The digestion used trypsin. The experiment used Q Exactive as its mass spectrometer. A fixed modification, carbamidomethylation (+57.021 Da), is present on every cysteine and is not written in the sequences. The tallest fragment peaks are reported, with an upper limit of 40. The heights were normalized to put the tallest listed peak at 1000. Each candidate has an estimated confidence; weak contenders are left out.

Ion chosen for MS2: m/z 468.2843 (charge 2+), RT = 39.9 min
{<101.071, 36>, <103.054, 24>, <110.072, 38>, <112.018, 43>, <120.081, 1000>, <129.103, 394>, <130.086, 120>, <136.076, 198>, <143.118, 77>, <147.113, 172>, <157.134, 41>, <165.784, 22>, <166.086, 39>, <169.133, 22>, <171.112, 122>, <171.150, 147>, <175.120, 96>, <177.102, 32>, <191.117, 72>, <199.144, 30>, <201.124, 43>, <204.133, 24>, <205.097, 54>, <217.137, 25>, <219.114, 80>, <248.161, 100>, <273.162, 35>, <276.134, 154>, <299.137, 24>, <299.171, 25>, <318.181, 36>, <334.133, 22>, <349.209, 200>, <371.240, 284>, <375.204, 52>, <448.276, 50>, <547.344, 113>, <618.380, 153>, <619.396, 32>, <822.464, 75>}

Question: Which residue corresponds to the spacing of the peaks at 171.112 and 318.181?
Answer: The spacing of 147.069 matches phenylalanine (F), whose residue mass is 147.068.

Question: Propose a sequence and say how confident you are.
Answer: LGFAVVTTK
Estimated probability: 0.99

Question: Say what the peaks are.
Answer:
  120.08 immonium F
  129.10 y1-18
  130.09 y1-17
  143.12 a2
  147.11 y1
  171.11 b2
  171.15 internal VV-28
  177.10 internal GF-28
  191.12 internal FA-28
  199.14 internal VV
  201.12 internal VT
  205.10 internal GF
  219.11 internal FA
  248.16 y2
  276.13 internal GFA
  318.18 b3
  349.21 y3
  375.20 internal GFAV
  448.28 y4
  547.34 y5
  618.38 y6
  822.46 y8

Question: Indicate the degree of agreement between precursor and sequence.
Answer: Calculated m/z: 468.2817; error: +5.6 ppm.

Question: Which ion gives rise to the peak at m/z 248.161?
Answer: The peak at m/z 248.161 comes from y2, that is, the last 2 residues (TK), charge 1+.

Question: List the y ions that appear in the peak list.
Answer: y1, y2, y3, y4, y5, y6 and y8.